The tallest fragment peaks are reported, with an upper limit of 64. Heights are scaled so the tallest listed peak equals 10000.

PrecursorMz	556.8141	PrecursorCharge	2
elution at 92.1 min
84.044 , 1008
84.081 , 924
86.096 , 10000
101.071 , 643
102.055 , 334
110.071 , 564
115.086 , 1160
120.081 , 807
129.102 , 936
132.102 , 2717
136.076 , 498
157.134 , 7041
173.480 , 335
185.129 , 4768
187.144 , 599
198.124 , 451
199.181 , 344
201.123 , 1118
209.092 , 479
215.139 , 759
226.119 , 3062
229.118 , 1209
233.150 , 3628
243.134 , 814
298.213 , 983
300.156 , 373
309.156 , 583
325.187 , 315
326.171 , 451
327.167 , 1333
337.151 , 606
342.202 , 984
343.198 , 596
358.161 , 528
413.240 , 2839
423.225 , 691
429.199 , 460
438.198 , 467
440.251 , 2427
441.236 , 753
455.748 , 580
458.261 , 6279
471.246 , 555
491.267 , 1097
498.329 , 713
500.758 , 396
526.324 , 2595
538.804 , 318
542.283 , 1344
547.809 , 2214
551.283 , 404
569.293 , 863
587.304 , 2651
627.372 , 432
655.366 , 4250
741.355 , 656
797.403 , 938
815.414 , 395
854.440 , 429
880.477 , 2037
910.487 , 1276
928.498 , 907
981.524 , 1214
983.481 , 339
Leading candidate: AILDIEPQTL
Estimated confidence: almost certain
Formula: C50H85N11O17
Share of listed intensity explained: 83%
Cleavages seen: 7 of 9
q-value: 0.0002
Order not fixed by the main ion series: A1-I2, P7-Q8
Assignments: [(84.04, "immonium E-H2O"), (86.10, "immonium L/I"), (101.07, "immonium Q"), (102.06, "immonium E"), (132.10, "y1"), (157.13, "a2"), (185.13, "b2"), (198.12, "int PQ-CO"), (201.12, "int LD-CO"), (215.14, "y2-H2O"), (226.12, "int PQ"), (229.12, "int LD"), (233.15, "y2"), (243.13, "int IE"), (298.21, "b3"), (309.16, "int PQT-H2O"), (327.17, "int PQT"), (342.20, "int ILD"), (343.20, "y3-H2O"), (358.16, "int DIE"), (413.24, "b4"), (440.25, "y4-H2O"), (441.24, "y4-NH3"), (458.26, "y4"), (471.25, "int LDIE"), (498.33, "a5"), (526.32, "b5"), (547.81, "parent-H2O^2+"), (569.29, "y5-H2O"), (587.30, "y5"), (627.37, "a6"), (655.37, "b6"), (797.40, "y7-H2O"), (815.41, "y7"), (880.48, "b8"), (910.49, "y8-H2O"), (928.50, "y8"), (981.52, "b9")]

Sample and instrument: Taxonomy: Homo sapiens. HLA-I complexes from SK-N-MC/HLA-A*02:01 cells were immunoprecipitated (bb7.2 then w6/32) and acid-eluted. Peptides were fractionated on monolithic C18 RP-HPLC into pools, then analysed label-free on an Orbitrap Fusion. Sample conditions: run type: fraction series; strain: SK-N-MC expressing HLA-A*02:01; material: cells; health: Ewing sarcoma; treatment: interferon gamma; dose: 100 IU/mL; time: 24 h; extract: HLA class I peptides (bb7.2 immunoprecipitation); fraction: 6. The peptides were measured without protease digestion. Peptides were fragmented with HCD and the spectra were recorded on Orbitrap Fusion.